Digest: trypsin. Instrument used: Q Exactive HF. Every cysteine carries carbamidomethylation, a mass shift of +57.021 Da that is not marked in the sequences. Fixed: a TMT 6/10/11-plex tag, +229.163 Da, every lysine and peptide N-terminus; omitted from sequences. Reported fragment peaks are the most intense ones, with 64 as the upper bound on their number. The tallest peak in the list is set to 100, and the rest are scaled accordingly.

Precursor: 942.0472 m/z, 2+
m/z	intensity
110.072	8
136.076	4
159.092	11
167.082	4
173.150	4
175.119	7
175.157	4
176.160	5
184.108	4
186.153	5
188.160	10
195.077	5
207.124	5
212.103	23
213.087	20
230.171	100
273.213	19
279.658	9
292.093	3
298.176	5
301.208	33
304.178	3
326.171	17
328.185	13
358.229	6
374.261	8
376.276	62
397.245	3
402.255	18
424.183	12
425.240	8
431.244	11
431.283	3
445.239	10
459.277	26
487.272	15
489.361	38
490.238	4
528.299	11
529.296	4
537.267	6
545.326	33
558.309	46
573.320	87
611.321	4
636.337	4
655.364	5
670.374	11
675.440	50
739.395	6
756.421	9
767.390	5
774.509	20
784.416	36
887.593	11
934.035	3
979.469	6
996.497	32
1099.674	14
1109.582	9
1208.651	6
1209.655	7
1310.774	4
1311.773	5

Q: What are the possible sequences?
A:
  ATGNPNPDIVWLK (0.99)

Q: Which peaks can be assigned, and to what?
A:
mz,ion
376.28,y1
489.36,y2
675.44,y3
774.51,y4
887.59,y5
1099.67,y7
1310.77,y9
301.21,b1
402.26,b2
459.28,b3
573.32,b4
670.37,b5
784.42,b6
996.50,b8
1109.58,b9
1208.65,b10
767.39,b6-NH3
979.47,b8-NH3
273.21,a1
374.26,a2
431.28,a3
545.33,a4
756.42,a6
184.11,int(NP-CO)
212.10,int(NP)
213.09,int(PD)
326.17,int(PDI)
328.19,int(DIV)
424.18,int(PNPD)
425.24,int(PDIV)
537.27,int(PNPDI)
611.32,int(PDIVW)
636.34,int(PNPDIV)
159.09,imm. W
230.17,cleaved tag
1209.66,b10 13C
1311.77,y9 13C

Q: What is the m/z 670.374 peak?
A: The signal at m/z 670.374 is annotated b5: the first 5 residues (ATGNP), charge 1+.

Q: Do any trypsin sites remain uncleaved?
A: None.